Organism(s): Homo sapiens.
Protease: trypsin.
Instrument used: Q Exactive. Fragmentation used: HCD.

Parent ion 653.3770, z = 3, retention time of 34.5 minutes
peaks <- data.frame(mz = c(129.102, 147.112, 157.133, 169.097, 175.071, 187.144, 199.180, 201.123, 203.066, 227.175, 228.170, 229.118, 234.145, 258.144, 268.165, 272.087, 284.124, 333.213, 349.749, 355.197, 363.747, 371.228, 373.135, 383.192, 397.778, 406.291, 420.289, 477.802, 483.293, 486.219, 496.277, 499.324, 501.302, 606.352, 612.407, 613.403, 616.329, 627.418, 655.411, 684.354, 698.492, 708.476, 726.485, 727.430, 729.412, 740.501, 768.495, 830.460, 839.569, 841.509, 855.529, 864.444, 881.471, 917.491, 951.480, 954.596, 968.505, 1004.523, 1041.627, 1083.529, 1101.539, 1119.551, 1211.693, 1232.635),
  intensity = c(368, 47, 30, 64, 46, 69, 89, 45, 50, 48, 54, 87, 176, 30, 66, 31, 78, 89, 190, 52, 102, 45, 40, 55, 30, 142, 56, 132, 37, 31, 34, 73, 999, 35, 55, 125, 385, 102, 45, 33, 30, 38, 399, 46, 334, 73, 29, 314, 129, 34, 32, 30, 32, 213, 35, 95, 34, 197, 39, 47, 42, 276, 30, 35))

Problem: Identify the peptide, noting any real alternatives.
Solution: VKKGSLLIDSSTIDPAVSK (confident, 99%)

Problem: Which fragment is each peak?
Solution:
ion	m/z
y5	501.302
b7	726.485
y6	616.329
y1-H2O	129.102
y7	729.412
y8	830.460
y11	1119.551
y9	917.491
y10	1004.523
y2	234.145
b9^2+	477.802
b8	839.569
b6	613.403
b7^2+	363.747
b9	954.596
internal LL-CO	199.180
y3	333.213
internal ID	229.118
internal DPA	284.124
internal PAV	268.165
internal PA	169.097
b8^2+	420.289
internal DPAV	383.192
b2	228.170
internal PAVS	355.197
internal DS	203.066
internal LL	227.175
y1	147.112
internal SS	175.071
internal SL	201.123
internal GSLL	371.228
y11-H2O	1101.539
b10	1041.627
b7-H2O	708.476
b5-NH3	483.293
b12-H2O^2+	606.352
y12	1232.635
internal GSL	258.144
b12-H2O	1211.693
a7	698.492